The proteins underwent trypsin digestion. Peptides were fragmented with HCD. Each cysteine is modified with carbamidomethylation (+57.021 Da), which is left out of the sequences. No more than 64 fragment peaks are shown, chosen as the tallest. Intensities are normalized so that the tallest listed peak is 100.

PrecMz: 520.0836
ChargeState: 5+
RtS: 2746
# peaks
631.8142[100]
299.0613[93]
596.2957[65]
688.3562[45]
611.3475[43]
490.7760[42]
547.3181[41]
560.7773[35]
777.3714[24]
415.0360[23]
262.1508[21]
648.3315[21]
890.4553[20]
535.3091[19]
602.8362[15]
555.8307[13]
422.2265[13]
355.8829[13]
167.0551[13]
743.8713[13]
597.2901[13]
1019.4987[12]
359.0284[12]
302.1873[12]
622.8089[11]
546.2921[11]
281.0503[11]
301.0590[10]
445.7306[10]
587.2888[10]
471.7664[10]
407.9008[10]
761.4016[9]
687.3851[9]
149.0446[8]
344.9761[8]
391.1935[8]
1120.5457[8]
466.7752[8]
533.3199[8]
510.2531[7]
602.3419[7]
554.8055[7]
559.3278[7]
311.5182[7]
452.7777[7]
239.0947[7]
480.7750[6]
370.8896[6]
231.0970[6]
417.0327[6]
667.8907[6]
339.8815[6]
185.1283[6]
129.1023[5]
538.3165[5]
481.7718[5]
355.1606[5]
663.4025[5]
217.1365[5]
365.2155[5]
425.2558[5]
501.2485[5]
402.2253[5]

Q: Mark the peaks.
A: 185.1283 is internal-IA; 231.0970 is internal-TE; 262.1508 is y2+; 365.2155 is b9+++; 391.1935 is y3+; 407.9008 is b10+++; 422.2265 is b3+; 425.2558 is b7++; 445.7306 is y7++; 481.7718 is b8-H2O++; 490.7760 is b8++; 501.2485 is y8-H2O++; 510.2531 is y8++; 535.3091 is b4+; 538.3165 is b9-H2O++; 547.3181 is b9++; 560.7773 is y9++; 587.2888 is y10-H2O++; 596.2957 is y10++; 602.3419 is b10-H2O++; 602.8362 is b10-NH3++; 611.3475 is b10++; 622.8089 is y11-H2O++; 631.8142 is y11++; 648.3315 is y5+; 663.4025 is b5+; 667.8907 is b11++; 688.3562 is y12++; 743.8713 is y13-NH3++; 777.3714 is y6+; 890.4553 is y7+; 1019.4987 is y8+; 1120.5457 is y9+

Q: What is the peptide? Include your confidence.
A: RQHLKSVMLQIAATELEKEESR
Posterior probability: 0.99